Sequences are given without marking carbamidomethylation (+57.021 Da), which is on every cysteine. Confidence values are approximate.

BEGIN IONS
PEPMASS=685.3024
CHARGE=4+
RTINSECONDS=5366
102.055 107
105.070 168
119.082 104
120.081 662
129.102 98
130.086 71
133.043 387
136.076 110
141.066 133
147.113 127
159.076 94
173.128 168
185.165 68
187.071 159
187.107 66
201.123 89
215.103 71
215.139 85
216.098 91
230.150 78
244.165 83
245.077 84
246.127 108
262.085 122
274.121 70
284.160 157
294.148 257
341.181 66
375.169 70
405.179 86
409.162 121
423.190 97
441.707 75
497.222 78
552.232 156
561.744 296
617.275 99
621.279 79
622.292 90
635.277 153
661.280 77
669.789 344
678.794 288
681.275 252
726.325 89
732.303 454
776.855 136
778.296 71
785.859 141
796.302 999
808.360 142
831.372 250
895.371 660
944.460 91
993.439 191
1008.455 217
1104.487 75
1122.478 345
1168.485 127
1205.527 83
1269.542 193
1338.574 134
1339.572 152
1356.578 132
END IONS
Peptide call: ADVQAHGEGQEFSITCLVDEEEM[+15.9949]K
Est. probability: 99%
Other candidates: none
Calculated mass: 2737.1847 Da
Precursor mass error: -1.5 ppm
Explained intensity: 88%
Protein's organism: Homo sapiens
Neutral mass: 2737.180 Da
Order taken from the database: A1-D2, V3-H6, G7-E8, G9-Q10, I14-T15
Assigned peaks:
102.055 → imm. E
120.081 → imm. F
129.102 → y1-H2O+
130.086 → y1-NH3+
133.043 → imm. C(cam)
147.113 → y1+
159.076 → a2+
173.128 → internal SI-CO
187.071 → b2+
187.107 → internal DV-CO
201.123 → internal SI
215.103 → internal DV
215.139 → internal IT
230.150 → y2-CH4SO+
245.077 → internal DE
246.127 → internal CL-CO
262.085 → internal TC
274.121 → internal CL
294.148 → y2+
375.169 → internal ITC
405.179 → y3-H2O+
423.190 → y3+
497.222 → b10++
552.232 → y4+
561.744 → b11++
617.275 → y5-CH4SO+
622.292 → b6+
635.277 → b12++
669.789 → b13-H2O++
678.794 → b13++
681.275 → y5+
726.325 → b14-H2O++
732.303 → y6-CH4SO+
776.855 → b15-H2O++
778.296 → y6-H2O+
785.859 → b15++
796.302 → y6+
808.360 → b8+
831.372 → y7-CH4SO+
895.371 → y7+
944.460 → y8-CH4SO+
993.439 → b10+
1008.455 → y8+
1104.487 → y9-CH4SO+
1122.478 → b11+
1168.485 → y9+
1205.527 → y10-CH4SO+
1269.542 → b12+
1338.574 → b13-H2O+
1339.572 → b13-H2O+ isotope
1356.578 → b13+

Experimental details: The analysed material came from Homo sapiens. Sample conditions: extract: depleted plasma, basic reversed-phase peptide fraction; fraction: 4. Protease: trypsin. Peptide fragmentation: HCD.